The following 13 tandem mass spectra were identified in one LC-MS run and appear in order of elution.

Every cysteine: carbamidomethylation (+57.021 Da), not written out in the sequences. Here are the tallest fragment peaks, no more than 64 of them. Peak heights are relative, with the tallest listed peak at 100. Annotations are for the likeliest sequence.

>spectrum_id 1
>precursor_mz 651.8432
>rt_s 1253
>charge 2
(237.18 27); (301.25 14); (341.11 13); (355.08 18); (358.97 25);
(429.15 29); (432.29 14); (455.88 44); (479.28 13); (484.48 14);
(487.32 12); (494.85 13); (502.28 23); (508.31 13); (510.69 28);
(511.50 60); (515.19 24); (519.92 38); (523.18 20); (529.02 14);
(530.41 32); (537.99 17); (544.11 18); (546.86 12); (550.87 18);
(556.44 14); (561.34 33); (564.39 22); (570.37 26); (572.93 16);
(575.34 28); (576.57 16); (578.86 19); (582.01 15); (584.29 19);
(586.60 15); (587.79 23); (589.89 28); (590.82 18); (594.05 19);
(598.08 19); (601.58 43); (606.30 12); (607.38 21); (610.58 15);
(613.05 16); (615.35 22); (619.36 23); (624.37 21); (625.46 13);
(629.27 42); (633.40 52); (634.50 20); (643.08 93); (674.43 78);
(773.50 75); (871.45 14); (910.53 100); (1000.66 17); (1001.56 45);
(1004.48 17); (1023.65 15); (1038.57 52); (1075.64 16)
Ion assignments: {"237.18": "a2", "432.29": "y3", "455.88": "y7 2+", "502.28": "a4", "519.92": "y8 2+", "530.41": "b4", "561.34": "y4", "601.58": "y9 2+", "629.27": "b5", "643.08": "p-H2O 2+", "674.43": "y5", "773.50": "y6", "871.45": "b7", "910.53": "y7", "1038.57": "y8"}
Top candidate: TYQHVIEKER
Est. probability: 0.99

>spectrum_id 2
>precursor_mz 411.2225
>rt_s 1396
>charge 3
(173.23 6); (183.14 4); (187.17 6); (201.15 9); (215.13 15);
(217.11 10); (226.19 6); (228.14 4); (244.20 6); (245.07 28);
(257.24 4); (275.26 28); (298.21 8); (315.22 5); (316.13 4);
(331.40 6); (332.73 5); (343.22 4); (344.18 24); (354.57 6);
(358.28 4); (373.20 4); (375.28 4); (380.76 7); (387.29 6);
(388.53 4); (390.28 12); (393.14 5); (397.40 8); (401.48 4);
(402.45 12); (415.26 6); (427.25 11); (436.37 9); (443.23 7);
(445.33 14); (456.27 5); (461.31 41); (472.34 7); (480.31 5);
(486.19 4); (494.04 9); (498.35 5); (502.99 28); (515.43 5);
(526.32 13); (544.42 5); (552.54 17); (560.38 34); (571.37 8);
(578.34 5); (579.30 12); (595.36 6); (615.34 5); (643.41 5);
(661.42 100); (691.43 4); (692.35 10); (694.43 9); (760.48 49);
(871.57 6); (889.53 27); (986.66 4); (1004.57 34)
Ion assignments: {"228.14": "b3", "257.24": "y2-H2O", "275.26": "y2", "315.22": "a4", "331.40": "y6 2+", "343.22": "b4", "373.20": "y3-NH3", "380.76": "y7 2+", "390.28": "y3", "436.37": "y8-H2O 2+", "445.33": "y8 2+", "461.31": "y4", "472.34": "b5", "494.04": "y9-H2O 2+", "502.99": "y9 2+", "552.54": "y10 2+", "560.38": "y5", "571.37": "b6", "579.30": "y11-NH3 2+ or y11-H2O 2+", "643.41": "y6-H2O", "661.42": "y6", "760.48": "y7", "889.53": "y8", "1004.57": "y9"}
Top candidate: GAVDEVTVADKK
Est. probability: 0.99

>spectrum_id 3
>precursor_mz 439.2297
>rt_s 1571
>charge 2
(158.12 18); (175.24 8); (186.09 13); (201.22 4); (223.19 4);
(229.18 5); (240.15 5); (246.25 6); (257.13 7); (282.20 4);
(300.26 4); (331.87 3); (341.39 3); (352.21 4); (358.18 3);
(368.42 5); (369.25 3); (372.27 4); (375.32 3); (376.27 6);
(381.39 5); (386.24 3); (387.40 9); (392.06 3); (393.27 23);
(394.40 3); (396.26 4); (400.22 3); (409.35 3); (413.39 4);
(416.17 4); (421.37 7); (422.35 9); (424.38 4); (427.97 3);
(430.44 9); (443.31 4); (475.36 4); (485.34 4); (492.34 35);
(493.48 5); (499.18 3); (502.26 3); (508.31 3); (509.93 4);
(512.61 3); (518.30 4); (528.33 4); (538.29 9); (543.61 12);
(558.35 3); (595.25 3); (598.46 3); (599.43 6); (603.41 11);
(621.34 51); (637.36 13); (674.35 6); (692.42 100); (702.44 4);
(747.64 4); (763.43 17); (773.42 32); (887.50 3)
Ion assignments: {"158.12": "a2 or y1-NH3", "175.24": "y1", "186.09": "b2", "240.15": "b3-NH3", "246.25": "y2", "257.13": "b3", "358.18": "a4", "375.32": "y3-H2O", "376.27": "y3-NH3", "386.24": "b4", "393.27": "y3", "394.40": "y3 13C", "430.44": "p-H2O 2+", "475.36": "y4-NH3", "485.34": "b5", "492.34": "y4", "493.48": "y4 13C", "603.41": "y5-H2O", "621.34": "y5", "674.35": "y6-H2O", "692.42": "y6", "763.43": "y7"}
Top candidate: NAAEVFAR
Est. probability: 0.99

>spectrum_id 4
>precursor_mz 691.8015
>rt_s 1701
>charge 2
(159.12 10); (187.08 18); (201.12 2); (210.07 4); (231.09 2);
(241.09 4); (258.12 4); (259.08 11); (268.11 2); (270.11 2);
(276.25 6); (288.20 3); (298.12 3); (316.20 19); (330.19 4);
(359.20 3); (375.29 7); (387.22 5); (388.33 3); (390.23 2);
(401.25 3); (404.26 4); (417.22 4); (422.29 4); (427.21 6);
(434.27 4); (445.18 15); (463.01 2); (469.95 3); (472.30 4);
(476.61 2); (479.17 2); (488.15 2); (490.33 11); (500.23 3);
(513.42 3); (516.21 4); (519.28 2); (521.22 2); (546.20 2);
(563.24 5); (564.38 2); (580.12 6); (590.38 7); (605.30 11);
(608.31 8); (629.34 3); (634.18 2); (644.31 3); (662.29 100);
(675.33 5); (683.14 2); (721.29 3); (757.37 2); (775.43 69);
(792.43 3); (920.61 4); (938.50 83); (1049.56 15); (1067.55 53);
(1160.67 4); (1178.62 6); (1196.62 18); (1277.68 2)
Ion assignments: {"159.12": "a2", "187.08": "b2", "258.12": "y2-H2O", "259.08": "y2-NH3", "276.25": "y2", "288.20": "a3", "298.12": "b3-H2O", "316.20": "b3", "375.29": "y3", "417.22": "a4", "427.21": "b4-H2O", "445.18": "b4", "469.95": "y8 2+", "472.30": "y4-H2O", "490.33": "y4", "605.30": "y5", "608.31": "b5", "644.31": "y6-H2O", "662.29": "y6", "721.29": "b6", "757.37": "y7-H2O", "775.43": "y7", "920.61": "y8-H2O", "938.50": "y8", "1049.56": "y9-H2O", "1067.55": "y9", "1178.62": "y10-H2O", "1196.62": "y10"}
Top candidate: DAEEYLGDDVEK
Est. probability: 0.99

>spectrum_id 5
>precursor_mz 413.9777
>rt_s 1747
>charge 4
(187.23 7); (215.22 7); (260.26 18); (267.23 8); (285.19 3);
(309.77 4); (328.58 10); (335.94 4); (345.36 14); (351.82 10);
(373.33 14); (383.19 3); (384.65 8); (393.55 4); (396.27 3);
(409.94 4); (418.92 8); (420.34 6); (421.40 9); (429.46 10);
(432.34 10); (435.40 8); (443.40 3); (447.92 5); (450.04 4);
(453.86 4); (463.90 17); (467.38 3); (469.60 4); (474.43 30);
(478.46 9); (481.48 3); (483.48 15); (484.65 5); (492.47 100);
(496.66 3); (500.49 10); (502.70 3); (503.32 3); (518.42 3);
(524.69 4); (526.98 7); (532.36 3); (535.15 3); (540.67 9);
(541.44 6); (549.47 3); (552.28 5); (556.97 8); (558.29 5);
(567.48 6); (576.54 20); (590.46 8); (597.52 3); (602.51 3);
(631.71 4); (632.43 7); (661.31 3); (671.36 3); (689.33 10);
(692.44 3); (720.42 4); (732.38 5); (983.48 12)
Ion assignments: {"187.23": "y3 2+", "260.26": "y2", "328.58": "b9 3+", "373.33": "y3", "432.34": "b3", "435.40": "b7 2+", "463.90": "b8 2+", "474.43": "y4", "483.48": "b9-H2O 2+", "492.47": "b9 2+", "540.67": "b10 2+", "590.46": "b11 2+", "661.31": "b5", "732.38": "b6", "983.48": "b9"}
Top candidate: FFHTQAHGGPVTLLK
Est. probability: 0.99

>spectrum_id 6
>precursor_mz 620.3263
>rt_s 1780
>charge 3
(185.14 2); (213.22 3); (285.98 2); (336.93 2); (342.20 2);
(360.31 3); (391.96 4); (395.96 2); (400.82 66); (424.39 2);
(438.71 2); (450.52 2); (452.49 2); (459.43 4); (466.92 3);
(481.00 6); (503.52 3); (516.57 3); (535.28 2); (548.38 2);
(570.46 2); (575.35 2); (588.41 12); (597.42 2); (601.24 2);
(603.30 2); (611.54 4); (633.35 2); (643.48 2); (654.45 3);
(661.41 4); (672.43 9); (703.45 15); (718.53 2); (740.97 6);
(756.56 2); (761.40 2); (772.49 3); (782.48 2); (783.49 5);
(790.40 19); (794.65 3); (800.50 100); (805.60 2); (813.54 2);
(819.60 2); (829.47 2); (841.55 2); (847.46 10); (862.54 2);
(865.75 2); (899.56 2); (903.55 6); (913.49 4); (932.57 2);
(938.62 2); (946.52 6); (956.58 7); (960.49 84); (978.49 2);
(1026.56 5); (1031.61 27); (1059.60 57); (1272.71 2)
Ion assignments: {"342.20": "y3-H2O", "360.31": "y3", "395.96": "b6 2+", "400.82": "y7 2+", "450.52": "y8 2+", "459.43": "y4", "548.38": "b4", "588.41": "y5", "661.41": "b5", "703.45": "y6", "772.49": "b6-H2O", "783.49": "y7-NH3", "790.40": "b6", "800.50": "y7", "847.46": "y15-H2O 2+", "899.56": "y8", "903.55": "b7", "938.62": "y9-H2O", "956.58": "y9", "960.49": "b8", "1031.61": "a9", "1059.60": "b9"}
Top candidate: FDREIEIGVPDEVGRK
Est. probability: 0.99

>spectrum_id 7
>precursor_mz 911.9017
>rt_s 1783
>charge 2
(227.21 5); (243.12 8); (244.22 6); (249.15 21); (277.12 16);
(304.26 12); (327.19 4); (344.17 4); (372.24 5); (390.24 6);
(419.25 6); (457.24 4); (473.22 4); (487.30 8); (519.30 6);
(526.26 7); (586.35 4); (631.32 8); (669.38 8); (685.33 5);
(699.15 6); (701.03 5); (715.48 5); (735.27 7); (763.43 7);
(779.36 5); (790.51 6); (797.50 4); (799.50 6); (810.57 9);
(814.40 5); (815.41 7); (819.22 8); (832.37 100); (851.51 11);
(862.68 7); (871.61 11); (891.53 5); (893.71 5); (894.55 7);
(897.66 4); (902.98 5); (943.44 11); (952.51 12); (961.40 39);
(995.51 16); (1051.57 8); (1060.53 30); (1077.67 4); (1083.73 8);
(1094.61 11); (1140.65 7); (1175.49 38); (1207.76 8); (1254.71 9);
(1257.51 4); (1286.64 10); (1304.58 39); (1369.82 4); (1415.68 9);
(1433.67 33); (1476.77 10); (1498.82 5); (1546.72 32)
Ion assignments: {"249.15": "a2", "277.12": "b2", "304.26": "y2", "372.24": "b3-H2O", "390.24": "b3", "419.25": "y3", "519.30": "b4", "735.27": "y6", "763.43": "b6", "814.40": "y7-H2O", "815.41": "y7-NH3", "832.37": "y7", "902.98": "p-H2O 2+", "943.44": "y8-H2O", "961.40": "y8", "1060.53": "y9", "1175.49": "y10", "1286.64": "y11-H2O", "1304.58": "y11", "1415.68": "y12-H2O", "1433.67": "y12", "1546.72": "y13"}
Top candidate: YILEEDVEPSNDDER
Est. probability: 0.99

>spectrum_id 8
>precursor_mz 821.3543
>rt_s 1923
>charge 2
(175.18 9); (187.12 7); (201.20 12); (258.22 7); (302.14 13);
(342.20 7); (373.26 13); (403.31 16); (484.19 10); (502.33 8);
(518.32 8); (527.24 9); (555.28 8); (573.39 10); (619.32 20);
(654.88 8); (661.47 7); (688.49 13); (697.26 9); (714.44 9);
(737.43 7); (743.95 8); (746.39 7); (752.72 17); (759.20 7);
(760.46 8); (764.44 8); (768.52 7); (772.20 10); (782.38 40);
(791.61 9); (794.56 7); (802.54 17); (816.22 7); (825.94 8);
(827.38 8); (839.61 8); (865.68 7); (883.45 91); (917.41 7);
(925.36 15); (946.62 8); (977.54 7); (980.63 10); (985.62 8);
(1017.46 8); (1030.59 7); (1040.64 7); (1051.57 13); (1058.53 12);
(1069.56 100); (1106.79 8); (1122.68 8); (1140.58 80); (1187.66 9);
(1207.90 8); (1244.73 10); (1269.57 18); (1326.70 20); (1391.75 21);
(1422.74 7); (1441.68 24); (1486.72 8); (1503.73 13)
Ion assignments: {"175.18": "y1", "201.20": "b2", "373.26": "b4", "403.31": "y3", "484.19": "b5-H2O", "502.33": "b5", "518.32": "y4", "555.28": "b6-H2O", "573.39": "b6", "619.32": "y5", "654.88": "y11-H2O 2+", "759.20": "b7", "764.44": "y6-H2O", "782.38": "y6", "883.45": "y7", "1051.57": "y8-H2O", "1069.56": "y8", "1140.58": "y9", "1269.57": "y10", "1326.70": "y11", "1441.68": "y12"}
Top candidate: AEDGEAWTYTDLDR
Est. probability: 0.99

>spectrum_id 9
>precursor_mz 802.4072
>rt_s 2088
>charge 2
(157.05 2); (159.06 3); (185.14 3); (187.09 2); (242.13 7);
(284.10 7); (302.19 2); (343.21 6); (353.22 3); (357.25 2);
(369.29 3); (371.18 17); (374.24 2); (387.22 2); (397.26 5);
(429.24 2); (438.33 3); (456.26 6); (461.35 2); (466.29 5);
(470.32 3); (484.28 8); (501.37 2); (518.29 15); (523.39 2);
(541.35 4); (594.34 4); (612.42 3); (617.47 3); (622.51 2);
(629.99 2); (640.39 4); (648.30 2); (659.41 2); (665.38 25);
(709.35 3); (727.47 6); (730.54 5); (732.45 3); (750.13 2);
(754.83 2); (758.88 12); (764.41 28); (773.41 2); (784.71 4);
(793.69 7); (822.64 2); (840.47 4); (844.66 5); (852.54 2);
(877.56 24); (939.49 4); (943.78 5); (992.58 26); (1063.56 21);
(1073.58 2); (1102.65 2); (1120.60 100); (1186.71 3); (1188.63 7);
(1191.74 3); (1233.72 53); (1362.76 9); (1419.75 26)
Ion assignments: {"185.14": "b2", "242.13": "b3", "343.21": "a4", "353.22": "b4-H2O", "357.25": "y3-NH3", "371.18": "b4", "374.24": "y3", "456.26": "a5", "461.35": "y4", "466.29": "b5-H2O", "484.28": "b5", "501.37": "y5-NH3", "518.29": "y5", "541.35": "b6", "594.34": "b7-H2O", "612.42": "b7", "617.47": "y12 2+", "648.30": "y6-NH3", "665.38": "y6", "709.35": "b8-H2O", "727.47": "b8", "758.88": "y15 2+", "764.41": "y7", "840.47": "b9", "877.56": "y8", "939.49": "b10", "992.58": "y9", "1063.56": "y10", "1102.65": "y11-H2O", "1120.60": "y11", "1233.72": "y12", "1362.76": "y13", "1419.75": "y14"}
Top candidate: SPGELGADIVFGSAQR
Est. probability: 0.99

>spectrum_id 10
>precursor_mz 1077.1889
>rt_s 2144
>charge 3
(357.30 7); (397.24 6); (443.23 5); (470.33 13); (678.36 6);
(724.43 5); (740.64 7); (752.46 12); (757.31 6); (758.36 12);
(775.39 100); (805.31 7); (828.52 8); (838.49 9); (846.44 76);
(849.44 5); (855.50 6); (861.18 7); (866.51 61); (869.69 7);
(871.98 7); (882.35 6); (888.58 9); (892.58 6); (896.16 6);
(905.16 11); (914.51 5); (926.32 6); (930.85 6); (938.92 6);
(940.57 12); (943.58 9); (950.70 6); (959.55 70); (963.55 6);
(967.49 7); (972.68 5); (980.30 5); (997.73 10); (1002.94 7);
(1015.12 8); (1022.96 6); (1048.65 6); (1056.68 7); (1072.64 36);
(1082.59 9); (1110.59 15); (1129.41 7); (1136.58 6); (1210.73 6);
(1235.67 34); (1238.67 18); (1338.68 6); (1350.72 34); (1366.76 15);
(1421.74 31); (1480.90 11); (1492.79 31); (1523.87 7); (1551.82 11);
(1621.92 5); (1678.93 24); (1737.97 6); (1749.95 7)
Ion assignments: {"357.30": "b3", "470.33": "b4", "678.36": "y6", "724.43": "a7", "752.46": "b7", "757.31": "y7-H2O", "758.36": "y7-NH3", "775.39": "y7", "828.52": "y8-H2O", "838.49": "a8", "846.44": "y8", "849.44": "b8-NH3", "866.51": "b8", "869.69": "b16 2+", "896.16": "b17-H2O 2+", "905.16": "b17 2+", "940.57": "b18 2+", "959.55": "y9", "963.55": "b9", "997.73": "b19 2+", "1072.64": "y10", "1082.59": "a10", "1110.59": "b10", "1210.73": "a11", "1235.67": "y11", "1238.67": "b11", "1350.72": "y12", "1366.76": "b12", "1421.74": "y13", "1480.90": "b13", "1492.79": "y14", "1523.87": "a14", "1551.82": "b14", "1621.92": "y15", "1678.93": "y16", "1737.97": "b16", "1749.95": "y17"}
Top candidate: AERIPNANPFQQNAGEAADYLLAPSEEASR
Est. probability: 0.99

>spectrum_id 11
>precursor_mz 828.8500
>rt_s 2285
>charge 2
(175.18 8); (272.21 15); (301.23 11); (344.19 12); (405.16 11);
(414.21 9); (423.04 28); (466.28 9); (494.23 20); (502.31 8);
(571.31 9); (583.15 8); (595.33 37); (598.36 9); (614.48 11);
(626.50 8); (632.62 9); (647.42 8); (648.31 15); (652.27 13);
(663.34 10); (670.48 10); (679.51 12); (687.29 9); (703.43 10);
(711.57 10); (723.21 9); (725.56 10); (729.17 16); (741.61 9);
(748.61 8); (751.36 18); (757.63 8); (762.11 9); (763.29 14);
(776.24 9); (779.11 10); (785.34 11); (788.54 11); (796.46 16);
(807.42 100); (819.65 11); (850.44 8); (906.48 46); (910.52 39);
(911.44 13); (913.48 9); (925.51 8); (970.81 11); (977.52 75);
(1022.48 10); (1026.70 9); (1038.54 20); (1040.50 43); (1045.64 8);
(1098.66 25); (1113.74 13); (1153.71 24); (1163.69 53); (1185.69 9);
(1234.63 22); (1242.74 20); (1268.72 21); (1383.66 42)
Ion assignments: {"175.18": "y1", "344.19": "y2-NH3", "405.16": "b3-H2O", "423.04": "b3", "494.23": "b4", "595.33": "y4", "652.27": "a5", "751.36": "b6", "807.42": "y6", "850.44": "b7", "906.48": "y7", "977.52": "y8", "1163.69": "y9", "1234.63": "y10"}
Top candidate: CDM[Oxidation]AWAVPDSFWR
Est. probability: 0.99

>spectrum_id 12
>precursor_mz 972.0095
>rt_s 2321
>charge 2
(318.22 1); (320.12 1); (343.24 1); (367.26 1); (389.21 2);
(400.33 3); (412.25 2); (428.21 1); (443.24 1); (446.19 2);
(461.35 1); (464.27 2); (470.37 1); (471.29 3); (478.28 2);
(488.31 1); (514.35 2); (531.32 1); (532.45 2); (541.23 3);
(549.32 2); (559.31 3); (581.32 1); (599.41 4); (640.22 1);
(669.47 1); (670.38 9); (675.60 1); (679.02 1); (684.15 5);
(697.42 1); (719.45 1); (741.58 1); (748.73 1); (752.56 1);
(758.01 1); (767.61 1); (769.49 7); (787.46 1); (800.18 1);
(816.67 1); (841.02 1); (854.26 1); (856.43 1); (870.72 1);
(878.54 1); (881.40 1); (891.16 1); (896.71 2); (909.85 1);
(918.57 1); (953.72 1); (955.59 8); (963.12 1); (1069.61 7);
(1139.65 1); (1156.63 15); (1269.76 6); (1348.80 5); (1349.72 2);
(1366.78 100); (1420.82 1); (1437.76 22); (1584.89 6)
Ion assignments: {"400.33": "y4", "471.29": "y5", "559.31": "b6-H2O", "599.41": "y6", "670.38": "y7", "684.15": "y13 2+", "955.59": "y9", "1069.61": "y10", "1156.63": "y11", "1269.76": "y12", "1348.80": "y13-H2O", "1366.78": "y13", "1437.76": "y14", "1584.89": "y15"}
Top candidate: LGSTFAPLSNWVAQAGPAR
Est. probability: 0.99

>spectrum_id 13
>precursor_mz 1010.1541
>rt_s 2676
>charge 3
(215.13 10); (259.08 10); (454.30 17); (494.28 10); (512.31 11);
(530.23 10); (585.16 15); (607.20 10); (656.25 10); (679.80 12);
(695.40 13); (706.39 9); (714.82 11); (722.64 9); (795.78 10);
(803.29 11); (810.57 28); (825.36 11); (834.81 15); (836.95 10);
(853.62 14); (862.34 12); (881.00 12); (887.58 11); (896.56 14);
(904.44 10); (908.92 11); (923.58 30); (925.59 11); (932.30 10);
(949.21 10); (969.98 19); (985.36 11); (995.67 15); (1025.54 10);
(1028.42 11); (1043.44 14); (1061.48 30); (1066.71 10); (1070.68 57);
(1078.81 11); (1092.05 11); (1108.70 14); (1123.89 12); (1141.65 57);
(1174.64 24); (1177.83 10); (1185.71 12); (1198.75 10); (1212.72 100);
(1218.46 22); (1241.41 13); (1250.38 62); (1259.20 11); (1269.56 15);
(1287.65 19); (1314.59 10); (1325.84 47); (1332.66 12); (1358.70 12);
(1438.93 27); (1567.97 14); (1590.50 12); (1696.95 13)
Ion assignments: {"215.13": "a2 or b4 2+", "454.30": "y4", "512.31": "b5-H2O", "530.23": "b5", "695.40": "y6", "795.78": "b14 2+ or y21-H2O 3+", "810.57": "y7", "908.92": "b16 2+", "923.58": "y8", "949.21": "y17-H2O 2+", "985.36": "b9", "1070.68": "y9", "1141.65": "y10", "1212.72": "y11", "1250.38": "y22 2+", "1314.59": "b12-H2O", "1325.84": "y12", "1332.66": "b12", "1438.93": "y13", "1567.97": "y14", "1696.95": "y15"}
Top candidate: EIEGTPNDEEAM[Oxidation]EELIAAFLDQIHVAK
Est. probability: 0.99

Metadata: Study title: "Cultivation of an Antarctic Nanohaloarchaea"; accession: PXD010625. Cell pellet bead-beaten in RIPA buffer; proteins separated on 3-8% Tris-acetate gel, silver-stained, sliced by size range, reduced, alkylated, trypsin-digested in gel; nanoLC-MS/MS on Orbitrap Fusion Lumos. Conditions of this sample: run type: fraction series; organism: Candidatus Nanohaloarchaeum antarcticus with Halorubrum lacusprofundi (enrichment co-culture); material: cells (whole cell protein extract); extract: SDS-PAGE gel slice, in-gel trypsin digest; fraction: gel slice 95-175 kDa. Cleaved with trypsin. Spectra were acquired on Orbitrap Fusion Lumos. Fragment masses are of low resolution, good to about 0.5 m/z.